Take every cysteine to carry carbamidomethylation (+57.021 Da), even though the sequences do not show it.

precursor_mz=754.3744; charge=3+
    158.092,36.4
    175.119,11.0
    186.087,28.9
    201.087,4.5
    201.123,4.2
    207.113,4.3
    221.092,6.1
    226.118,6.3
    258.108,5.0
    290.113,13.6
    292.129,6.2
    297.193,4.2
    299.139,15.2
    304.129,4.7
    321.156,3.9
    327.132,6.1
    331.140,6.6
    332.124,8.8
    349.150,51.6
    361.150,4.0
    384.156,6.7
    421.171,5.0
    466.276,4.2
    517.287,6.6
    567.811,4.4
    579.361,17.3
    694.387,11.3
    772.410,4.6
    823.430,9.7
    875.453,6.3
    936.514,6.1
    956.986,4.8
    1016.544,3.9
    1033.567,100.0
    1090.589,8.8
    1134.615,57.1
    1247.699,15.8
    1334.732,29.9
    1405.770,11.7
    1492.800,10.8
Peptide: NAYYGAESASITPLEDLYKR
Estimated probability: 0.99
Mods: none; Formula: C101H153N25O34; Theoretical neutral mass: 2260.1012 Da; Precursor mass error: +0.1 ppm; Intensity explained: 91%; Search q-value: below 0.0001; Precursor neutral mass: 2260.101 Da; Stretches of unproven order: N1-A2, G5-E7, Y18-K19
Labelled peaks:
1033.567 y8
1134.615 y9
349.150 b3
158.092 a2
1334.732 y11
186.087 b2
579.361 y4
1247.699 y10
299.139 int. YY-CO
1405.770 y12
694.387 y5
175.119 y1
1492.800 y13
823.430 y6
332.124 b3-NH3
384.156 int. YYG
517.287 y8++
331.140 b3-H2O
875.453 y16++
292.129 int. YGA
936.514 y7
327.132 int. YY
221.092 int. YG
258.108 int. GAE
421.171 int. YGAE
956.986 y17++
201.087 int. AE
567.811 y9++
201.123 int. SI
466.276 y3
1016.544 y8-NH3
321.156 a3

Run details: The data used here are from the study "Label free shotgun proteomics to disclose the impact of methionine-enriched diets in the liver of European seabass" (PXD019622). The sample was sourced from Dicentrarchus labrax. Experimental condition: material: liver; time: 85 days of feeding. The peptides come from proteins digested with trypsin. Acquired on Q Exactive.